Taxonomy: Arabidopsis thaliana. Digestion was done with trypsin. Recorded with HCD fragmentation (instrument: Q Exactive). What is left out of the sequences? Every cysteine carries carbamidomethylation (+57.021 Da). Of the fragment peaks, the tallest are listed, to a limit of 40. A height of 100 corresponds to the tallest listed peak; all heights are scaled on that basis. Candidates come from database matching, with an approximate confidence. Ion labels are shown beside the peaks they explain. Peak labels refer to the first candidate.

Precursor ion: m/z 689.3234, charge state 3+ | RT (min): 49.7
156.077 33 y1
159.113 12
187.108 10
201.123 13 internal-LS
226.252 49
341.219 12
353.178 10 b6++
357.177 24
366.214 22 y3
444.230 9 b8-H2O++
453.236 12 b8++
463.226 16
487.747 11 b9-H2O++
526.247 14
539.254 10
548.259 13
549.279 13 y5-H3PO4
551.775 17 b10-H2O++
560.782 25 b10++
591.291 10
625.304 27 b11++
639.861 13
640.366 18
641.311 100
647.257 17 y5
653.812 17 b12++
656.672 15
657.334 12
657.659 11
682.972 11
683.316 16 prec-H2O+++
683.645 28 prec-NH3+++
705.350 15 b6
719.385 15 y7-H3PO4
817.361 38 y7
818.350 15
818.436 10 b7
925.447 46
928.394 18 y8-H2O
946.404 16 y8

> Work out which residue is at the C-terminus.
Histidine [H].

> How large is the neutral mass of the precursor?
2064.948 Da, where the mass equals 3 times (m/z − 1.00728).

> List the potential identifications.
{"YPVHHALSSQEGLNS(ph)PLH": 0.99}

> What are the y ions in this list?
y1, y3, y5, y7 and y8.